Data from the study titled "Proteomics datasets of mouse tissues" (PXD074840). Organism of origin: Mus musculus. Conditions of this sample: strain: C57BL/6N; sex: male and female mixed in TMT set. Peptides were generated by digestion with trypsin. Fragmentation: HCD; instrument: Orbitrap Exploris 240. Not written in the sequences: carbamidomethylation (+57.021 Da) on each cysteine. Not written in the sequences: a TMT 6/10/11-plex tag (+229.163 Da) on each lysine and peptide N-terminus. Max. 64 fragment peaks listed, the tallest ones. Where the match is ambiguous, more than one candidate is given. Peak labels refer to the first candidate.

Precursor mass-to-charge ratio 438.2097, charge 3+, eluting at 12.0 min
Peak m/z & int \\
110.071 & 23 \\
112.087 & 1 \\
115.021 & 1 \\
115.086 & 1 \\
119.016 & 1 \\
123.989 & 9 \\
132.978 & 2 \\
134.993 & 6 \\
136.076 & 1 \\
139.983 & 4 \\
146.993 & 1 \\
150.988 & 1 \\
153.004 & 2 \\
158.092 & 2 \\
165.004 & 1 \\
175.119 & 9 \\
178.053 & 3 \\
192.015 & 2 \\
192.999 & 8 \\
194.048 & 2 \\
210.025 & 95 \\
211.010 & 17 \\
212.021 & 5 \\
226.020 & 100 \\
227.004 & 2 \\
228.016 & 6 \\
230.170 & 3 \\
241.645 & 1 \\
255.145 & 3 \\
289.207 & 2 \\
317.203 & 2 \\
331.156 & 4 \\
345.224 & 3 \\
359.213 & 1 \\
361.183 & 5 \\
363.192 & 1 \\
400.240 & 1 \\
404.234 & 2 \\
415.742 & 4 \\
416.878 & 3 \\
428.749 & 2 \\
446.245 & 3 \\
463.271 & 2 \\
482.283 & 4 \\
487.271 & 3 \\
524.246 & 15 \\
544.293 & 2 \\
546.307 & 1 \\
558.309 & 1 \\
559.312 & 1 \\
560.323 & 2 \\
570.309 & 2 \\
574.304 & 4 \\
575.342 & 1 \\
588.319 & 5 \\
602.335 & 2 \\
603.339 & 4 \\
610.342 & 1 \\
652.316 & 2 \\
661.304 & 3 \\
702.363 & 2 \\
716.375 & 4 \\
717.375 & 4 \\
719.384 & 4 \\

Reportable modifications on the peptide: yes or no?
Yes. Modification(s): oxidation on M2.

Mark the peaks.
y1 +R 175.119
y3 +GE 361.183
y4 +Y 524.246
y5 +H 661.304
y5^2 331.156
b1 +S 317.203
b4 +M(+15.99)ST 652.316
y1-NH3 158.092
b2-CH4SO 400.240
b3-CH4SO 487.271
b4-CH4SO 588.319
a1 289.207
precursor-CH4SO^3 416.878
imm(H) 110.071
imm(R-NH3) 112.087
imm(Y) 136.076
whole tag 230.170

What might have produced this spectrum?
  SM(+15.99)STHYGER: 0.99
Probable second peptide in the scan: ESQQQHGLR/3 at m/z 437.90, with y3 345.224, b2 446.245, y4 482.283, b3 574.304, y5 610.342, b4 702.363